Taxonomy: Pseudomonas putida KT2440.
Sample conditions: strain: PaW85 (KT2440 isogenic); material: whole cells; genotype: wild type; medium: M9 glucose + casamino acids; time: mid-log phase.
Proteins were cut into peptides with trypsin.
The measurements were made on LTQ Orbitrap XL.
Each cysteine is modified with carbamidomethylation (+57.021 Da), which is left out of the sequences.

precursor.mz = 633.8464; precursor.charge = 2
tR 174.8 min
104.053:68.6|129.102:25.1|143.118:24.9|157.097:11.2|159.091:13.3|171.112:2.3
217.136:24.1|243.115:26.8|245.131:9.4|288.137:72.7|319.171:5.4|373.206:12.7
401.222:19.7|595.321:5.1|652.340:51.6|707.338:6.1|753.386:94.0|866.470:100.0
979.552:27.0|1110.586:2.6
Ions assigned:
| m/z | ion |
|---|---|
| 319.171 | y3 |
| 595.321 | y5 |
| 652.340 | y6 |
| 753.386 | y7 |
| 866.470 | y8 |
| 979.552 | y9 |
| 1110.586 | y10 |
| 157.097 | b2 |
| 288.137 | b3 |
| 401.222 | b4 |
| 129.102 | a2 |
| 143.118 | internal LG-CO |
| 171.112 | internal LG |
| 217.136 | internal MI-CO |
| 245.131 | internal MI |
| 104.053 | M immonium |
Peptide call: GVMILTGYLGSR (confidence 99%)
Matched intensity: 90%
Organism: Pseudomonas putida